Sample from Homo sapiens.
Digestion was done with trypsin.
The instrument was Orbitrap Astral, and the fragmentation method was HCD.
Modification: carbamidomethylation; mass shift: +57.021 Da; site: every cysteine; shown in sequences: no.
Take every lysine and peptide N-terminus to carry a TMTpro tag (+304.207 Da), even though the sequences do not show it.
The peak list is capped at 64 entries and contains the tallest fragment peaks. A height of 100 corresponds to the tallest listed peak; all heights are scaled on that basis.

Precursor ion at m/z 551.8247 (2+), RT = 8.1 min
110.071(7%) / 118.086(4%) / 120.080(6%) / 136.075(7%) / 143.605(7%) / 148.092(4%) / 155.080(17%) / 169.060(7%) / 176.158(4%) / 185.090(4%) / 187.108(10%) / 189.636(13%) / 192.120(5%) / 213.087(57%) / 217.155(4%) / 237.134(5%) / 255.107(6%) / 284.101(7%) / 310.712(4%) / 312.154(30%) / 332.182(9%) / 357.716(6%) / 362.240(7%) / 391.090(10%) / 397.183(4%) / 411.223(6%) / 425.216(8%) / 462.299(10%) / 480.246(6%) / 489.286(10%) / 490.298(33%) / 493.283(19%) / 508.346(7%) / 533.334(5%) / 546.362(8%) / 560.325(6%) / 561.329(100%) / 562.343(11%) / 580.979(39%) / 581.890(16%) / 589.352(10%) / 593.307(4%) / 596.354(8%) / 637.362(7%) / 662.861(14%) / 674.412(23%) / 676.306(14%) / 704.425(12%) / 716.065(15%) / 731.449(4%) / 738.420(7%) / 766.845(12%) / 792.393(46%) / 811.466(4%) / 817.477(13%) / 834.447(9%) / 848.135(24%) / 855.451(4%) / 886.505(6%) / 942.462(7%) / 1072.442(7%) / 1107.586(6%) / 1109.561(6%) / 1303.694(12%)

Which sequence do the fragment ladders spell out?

At charge 2+, a precursor m/z of 551.8247 gives a neutral mass of 1101.635 Da.

Beginning at water plus a proton (19.018), read the y ions from the C-terminus:
y1 118.086: +99.068 = V
y2 217.155: +99.069 = V
y3 332.182: +115.027 = D
MH+ minus the last y ion: 770.46 = a gap, left open

b series | from N-terminus | start H+ (1.007):
b1 362.240: +361.233 = G with the terminal +304.21
b2 490.298: +128.058 = Q
b3 561.329: +71.031 = A
b4 674.412: +113.083 = L/I
b6 886.505: +212.093 = maybe D + P; order not shown
Remainder from the last b ion to MH+ minus water: 198.13 = a mass that would fit V + V

Given the precursor mass, the b ion at 674.412 and the y ion at 332.182 break bonds that are 97.06 apart: P

GQALPDVV matches; calculated mass 1101.635 Da. The steps do not tell L from I, so the letters chosen there are not shown by the ladders.

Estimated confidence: high, 99%
Ions assigned:
mz,ion
561.329,b3+
490.298,b2+
312.154,PDV internal
674.412,b4+
462.299,a2+
332.182,y3+
362.240,b1+
411.223,y4-H2O+
886.505,b6+
533.334,a3+
217.155,y2+
118.086,y1+